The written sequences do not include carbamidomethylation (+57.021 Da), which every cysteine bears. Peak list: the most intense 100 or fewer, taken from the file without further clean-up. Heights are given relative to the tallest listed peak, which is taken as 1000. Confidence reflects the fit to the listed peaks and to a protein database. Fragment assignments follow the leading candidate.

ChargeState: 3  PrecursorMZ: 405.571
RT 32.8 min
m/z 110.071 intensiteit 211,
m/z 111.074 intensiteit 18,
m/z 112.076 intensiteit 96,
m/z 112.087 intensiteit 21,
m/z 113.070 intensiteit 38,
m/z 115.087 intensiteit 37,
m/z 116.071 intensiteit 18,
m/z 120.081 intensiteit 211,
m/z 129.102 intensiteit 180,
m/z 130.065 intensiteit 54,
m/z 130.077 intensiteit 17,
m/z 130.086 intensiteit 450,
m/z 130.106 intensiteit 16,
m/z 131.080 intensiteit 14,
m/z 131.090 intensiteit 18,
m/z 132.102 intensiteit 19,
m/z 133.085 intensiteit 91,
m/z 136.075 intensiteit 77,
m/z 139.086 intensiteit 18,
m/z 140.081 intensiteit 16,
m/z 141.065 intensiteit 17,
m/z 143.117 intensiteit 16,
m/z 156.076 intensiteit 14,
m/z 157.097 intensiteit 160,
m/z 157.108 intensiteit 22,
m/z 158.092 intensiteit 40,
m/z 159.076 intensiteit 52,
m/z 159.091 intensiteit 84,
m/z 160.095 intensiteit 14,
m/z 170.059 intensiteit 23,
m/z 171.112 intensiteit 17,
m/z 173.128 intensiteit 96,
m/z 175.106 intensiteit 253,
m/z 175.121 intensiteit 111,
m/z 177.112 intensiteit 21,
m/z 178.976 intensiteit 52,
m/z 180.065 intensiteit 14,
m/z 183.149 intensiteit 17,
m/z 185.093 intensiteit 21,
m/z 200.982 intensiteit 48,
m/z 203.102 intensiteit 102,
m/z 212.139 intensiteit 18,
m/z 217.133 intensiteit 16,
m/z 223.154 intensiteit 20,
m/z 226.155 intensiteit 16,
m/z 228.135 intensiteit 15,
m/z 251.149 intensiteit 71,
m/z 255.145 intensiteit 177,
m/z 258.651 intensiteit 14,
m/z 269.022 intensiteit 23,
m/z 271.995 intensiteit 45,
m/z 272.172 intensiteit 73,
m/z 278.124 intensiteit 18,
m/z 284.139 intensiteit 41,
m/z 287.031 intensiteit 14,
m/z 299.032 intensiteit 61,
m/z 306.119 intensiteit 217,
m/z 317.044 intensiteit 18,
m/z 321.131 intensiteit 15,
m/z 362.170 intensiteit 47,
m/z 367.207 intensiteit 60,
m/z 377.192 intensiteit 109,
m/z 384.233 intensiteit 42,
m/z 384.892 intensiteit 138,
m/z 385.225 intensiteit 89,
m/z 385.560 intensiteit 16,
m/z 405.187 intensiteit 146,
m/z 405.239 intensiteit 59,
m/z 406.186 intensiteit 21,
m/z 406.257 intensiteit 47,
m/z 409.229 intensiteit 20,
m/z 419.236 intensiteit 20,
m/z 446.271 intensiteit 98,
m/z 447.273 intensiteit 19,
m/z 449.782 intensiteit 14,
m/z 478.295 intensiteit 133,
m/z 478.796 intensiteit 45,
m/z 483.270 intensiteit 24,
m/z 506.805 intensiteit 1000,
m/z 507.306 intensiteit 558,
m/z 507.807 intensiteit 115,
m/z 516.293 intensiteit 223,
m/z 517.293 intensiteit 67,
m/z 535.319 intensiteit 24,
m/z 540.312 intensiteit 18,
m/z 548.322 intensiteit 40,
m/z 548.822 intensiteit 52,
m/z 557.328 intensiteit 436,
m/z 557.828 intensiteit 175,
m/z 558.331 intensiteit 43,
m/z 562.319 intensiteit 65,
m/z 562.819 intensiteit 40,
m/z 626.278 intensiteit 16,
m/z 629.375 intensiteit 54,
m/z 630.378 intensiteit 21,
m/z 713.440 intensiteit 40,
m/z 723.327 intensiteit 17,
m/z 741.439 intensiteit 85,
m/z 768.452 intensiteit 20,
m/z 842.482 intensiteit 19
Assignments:
175.121: y1
272.172: y2
419.236: y3
516.293: y4
258.651: y4 2+
629.375: y5
449.782: y7 2+
478.295: y8 2+
506.805: y9 2+
557.328: y10 2+
203.102: b2
157.108: y1-H2O
158.092: y1-NH3
255.145: y2-NH3
768.452: y6-NH3
548.322: y10-H2O 2+
548.822: y10-NH3 2+
185.093: b2-H2O
175.106: a2
131.080: int TG-CO
141.065: int TG-H2O
143.117: int GL-CO
159.076: int TG
171.112: int GL
228.135: int GGL
384.233: int GGLR
112.087: immonium R-NH3
120.081: immonium F
478.796: y8 2+ M+1
507.306: y9 2+ M+1
507.807: y9 2+ M+2
517.293: y4 M+1
557.828: y10 2+ M+1
558.331: y10 2+ M+2
630.378: y5 M+1
Match: TTGGLRIPFPR - 99%
Modifications: none
Elemental formula: C55H91N17O14
Calculated mass: 1213.6931 Da
Share of listed intensity explained: 53%
Bond coverage: 9 of 10
Organism: Homo sapiens
Observed mass: 1213.691 Da

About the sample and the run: Source species: Homo sapiens. Sample details: material: urine; clinical group: healthy; extract: protein fraction (ultrafiltration retentate, digested); fraction: fraction 7-9; method: LC-MS/MS, Q Exactive. Ion dissociation was performed by HCD.